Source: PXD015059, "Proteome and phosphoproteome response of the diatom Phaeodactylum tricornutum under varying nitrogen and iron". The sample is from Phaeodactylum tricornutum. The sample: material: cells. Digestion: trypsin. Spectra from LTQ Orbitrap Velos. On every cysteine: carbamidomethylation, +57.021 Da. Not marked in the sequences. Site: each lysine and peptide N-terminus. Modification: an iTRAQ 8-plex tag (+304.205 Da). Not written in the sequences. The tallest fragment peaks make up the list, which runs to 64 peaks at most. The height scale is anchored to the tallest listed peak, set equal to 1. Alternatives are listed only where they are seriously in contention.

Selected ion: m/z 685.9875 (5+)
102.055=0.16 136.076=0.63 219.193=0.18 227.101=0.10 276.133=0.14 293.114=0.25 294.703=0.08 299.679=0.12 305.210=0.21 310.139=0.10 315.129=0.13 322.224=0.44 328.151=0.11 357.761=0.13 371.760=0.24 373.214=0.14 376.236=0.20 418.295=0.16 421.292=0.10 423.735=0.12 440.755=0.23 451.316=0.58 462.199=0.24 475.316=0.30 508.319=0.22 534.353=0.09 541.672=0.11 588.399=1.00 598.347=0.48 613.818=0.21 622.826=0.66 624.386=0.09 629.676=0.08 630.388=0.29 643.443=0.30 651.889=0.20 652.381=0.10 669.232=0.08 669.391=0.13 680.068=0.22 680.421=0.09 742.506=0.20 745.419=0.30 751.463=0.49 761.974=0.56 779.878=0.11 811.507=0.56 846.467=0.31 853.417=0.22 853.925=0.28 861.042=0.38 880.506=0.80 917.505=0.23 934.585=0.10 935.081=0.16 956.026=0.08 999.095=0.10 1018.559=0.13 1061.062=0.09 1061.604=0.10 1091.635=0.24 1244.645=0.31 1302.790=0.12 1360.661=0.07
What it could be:
* LGLYEPIKVVFGAADPETATFM[Oxidation]K [0.99]
Modified residues: oxidation on M22 | Molecular formula: C138[13C]21H253N34[15N]3O43S | Error: -2.1 ppm | Bond coverage: 15 of 22 | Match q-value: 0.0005 | Protein match: Uncharacterized protein (PTTT1_LOCUS12726, A0A8J9S1X8) | Protein positions: 49-71 | Species: Phaeodactylum tricornutum | Precursor neutral mass: 3424.901 Da | Residues whose order the peaks leave open: P6-K8, F11-D15, P16-E17
Fragment matches: {"451.316": "y1", "598.347": "y2", "299.679": "y2 2+", "745.419": "y3", "373.214": "y3 2+", "846.467": "y4", "423.735": "y4 2+", "917.505": "y5", "1018.559": "y6", "1244.645": "y8", "622.826": "y8 2+", "853.417": "y13 2+", "418.295": "b1", "475.316": "b2", "588.399": "b3", "751.463": "b4", "880.506": "b5", "761.974": "b8 2+", "811.507": "b9 2+", "861.042": "b10 2+", "1091.635": "b15 2+", "534.353": "y2-CH4SO", "613.818": "y8-H2O 2+", "227.101": "EP internal", "276.133": "FGA internal", "293.114": "YE internal", "310.139": "PET-H2O internal", "315.129": "GAAD internal", "328.151": "PET internal", "643.443": "PIK internal", "742.506": "PIKV internal", "102.055": "E immonium", "136.076": "Y immonium", "305.210": "whole tag", "853.925": "y13 2+ 13C"}